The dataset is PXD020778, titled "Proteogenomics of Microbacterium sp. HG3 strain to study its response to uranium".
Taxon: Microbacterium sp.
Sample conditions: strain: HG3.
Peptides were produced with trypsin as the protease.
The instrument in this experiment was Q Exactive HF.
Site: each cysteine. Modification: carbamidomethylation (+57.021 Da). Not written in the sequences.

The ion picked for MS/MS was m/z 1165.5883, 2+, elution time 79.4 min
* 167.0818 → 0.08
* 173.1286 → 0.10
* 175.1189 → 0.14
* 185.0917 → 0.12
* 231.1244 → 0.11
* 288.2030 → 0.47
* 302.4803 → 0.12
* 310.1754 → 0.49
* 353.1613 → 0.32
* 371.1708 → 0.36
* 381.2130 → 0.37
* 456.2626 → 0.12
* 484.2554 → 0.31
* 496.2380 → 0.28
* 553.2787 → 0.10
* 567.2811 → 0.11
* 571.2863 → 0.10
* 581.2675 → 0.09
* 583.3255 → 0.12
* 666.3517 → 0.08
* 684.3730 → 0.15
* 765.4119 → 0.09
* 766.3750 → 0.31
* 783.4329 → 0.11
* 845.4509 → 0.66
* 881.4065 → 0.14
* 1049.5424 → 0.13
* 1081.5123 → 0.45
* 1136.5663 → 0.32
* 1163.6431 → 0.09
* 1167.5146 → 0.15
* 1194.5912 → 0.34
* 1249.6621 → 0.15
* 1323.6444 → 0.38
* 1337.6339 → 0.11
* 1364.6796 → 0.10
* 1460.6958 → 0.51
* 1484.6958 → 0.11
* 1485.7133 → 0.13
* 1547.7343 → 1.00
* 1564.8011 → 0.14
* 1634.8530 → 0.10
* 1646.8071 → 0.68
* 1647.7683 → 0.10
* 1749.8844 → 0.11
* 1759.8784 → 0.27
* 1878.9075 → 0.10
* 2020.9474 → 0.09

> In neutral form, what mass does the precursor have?
Take the m/z, subtract 1.00728, multiply what remains by 2, and you get 2329.162 Da.

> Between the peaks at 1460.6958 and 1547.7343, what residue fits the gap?
Gap: 87.0385 | Match: serine (S) | Residue mass: 87.0320

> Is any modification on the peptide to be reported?
No, none.

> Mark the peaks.
310.18 y2, 381.21 y3, 496.24 y4, 567.28 y5, 766.38 y7, 881.41 y8, 1081.51 y10, 1194.59 y11, 1323.64 y12, 1460.70 y13, 1547.73 y14, 1646.81 y15, 1759.88 y16, 571.29 b5, 684.37 b6, 783.43 b7, 1136.57 b10, 1249.66 b11, 1564.80 b14, 553.28 b5-H2O, 666.35 b6-H2O, 173.13 a2, 167.08 int PS-H2O, 185.09 int PS, 353.16 int PSW-H2O, 371.17 int PSW, 484.26 int PSWI, 583.33 int PSWIV

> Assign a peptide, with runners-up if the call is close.
VTPSWIVSHEISLDQAADAYK
How sure: 0.99